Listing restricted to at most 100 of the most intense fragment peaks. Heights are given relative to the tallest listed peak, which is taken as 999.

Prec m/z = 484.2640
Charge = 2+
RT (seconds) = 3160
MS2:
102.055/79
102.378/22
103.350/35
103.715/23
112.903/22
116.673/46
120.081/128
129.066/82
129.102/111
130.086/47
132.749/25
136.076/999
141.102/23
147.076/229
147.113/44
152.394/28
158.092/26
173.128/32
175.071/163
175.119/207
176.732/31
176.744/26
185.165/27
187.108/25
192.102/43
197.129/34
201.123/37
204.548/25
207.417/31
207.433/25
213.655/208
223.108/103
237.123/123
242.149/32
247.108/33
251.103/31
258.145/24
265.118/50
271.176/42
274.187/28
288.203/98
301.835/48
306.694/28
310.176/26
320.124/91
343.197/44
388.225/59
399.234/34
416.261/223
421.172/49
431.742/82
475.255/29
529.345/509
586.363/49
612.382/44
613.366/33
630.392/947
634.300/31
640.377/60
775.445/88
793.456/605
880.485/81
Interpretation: SSYTLQIR (firm, 99%)
Modified residues: none
Calculated monoisotopic mass: 966.5134 Da
Backbone bonds with an ion: 7 of 7
Precursor neutral mass: 966.513 Da
Residues the ladder does not order: none
Annotated peaks:
136.076 Imm-Y
147.076 a2
158.092 y1-NH3
175.071 b2
175.119 y1
223.108 internal SY-CO
237.123 internal YT-CO
242.149 internal LQ
247.108 internal YT-H2O
251.103 internal SY
265.118 internal YT
271.176 y2-NH3
288.203 y2
306.694 y5-H2O 2+
320.124 b3-H2O
343.197 internal TLQ
388.225 y6-H2O 2+
399.234 y3-NH3
416.261 y3
421.172 b4-H2O
431.742 y7-H2O 2+
475.255 parent-H2O 2+
529.345 y4
612.382 y5-H2O
613.366 y5-NH3
630.392 y5
775.445 y6-H2O
793.456 y6
880.485 y7

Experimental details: Sample origin: Stylophora pistillata. Sample conditions: material: skeleton (cleaned skeletal powder); treatment: BS3 cross-linking; extract: EDTA-soluble skeletal organic matrix. Digestion: trypsin. Analysis was carried out on Q Exactive HF.